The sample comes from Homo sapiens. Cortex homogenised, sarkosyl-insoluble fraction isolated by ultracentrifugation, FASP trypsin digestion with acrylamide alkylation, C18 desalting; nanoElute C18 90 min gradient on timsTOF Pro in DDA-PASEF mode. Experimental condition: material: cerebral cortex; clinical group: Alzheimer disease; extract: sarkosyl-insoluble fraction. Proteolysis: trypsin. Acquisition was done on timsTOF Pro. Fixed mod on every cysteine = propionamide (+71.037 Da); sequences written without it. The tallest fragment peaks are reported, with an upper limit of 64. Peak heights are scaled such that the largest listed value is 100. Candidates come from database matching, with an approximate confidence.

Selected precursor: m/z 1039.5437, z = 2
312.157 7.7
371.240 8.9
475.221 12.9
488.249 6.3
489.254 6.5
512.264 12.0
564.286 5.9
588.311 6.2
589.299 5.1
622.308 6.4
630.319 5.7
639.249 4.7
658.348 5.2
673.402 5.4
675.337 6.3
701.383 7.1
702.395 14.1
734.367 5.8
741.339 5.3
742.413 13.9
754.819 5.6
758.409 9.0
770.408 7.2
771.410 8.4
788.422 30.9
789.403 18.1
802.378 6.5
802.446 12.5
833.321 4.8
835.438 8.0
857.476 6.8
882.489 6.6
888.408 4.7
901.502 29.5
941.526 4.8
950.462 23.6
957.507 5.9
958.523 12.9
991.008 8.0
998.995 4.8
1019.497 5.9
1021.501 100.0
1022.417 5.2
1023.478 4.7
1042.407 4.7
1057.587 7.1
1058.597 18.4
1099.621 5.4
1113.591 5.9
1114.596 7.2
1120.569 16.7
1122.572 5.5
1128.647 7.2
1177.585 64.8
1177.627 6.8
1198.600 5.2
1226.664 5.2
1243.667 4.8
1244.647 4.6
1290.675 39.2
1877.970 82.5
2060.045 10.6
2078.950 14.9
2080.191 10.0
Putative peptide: VTPVDYLLGVADLTGELM(ox)R 99%
Modifications: oxidation on M18; Calculated monoisotopic mass: 2077.0765 Da; Precursor mass error: -1.8 ppm; Bond coverage: 10 of 18; Organism: Homo sapiens; Neutral mass: 2077.073 Da; Order not fixed by the main ion series: V1-T2, P3-D5, L13-G15, E16-R19
Assigned peaks: internal PVD 312.157 | y3-64 371.240 | internal PVDY 475.221 | b5 512.264 | y4 564.286 | y11^2 589.299 | b6 675.337 | y13^2 702.395 | b7-18 770.408 | b7 788.422 | y7 835.438 | b8 901.502 | y8 950.462 | y9-64 957.507 | b9 958.523 | y9 1021.501 | b10 1057.587 | y11-64 1113.591 | y11-64 iso1 1114.596 | y10 1120.569 | b11 1128.647 | y11 1177.585 | b12 1243.667 | y12 1290.675 | y17 1877.970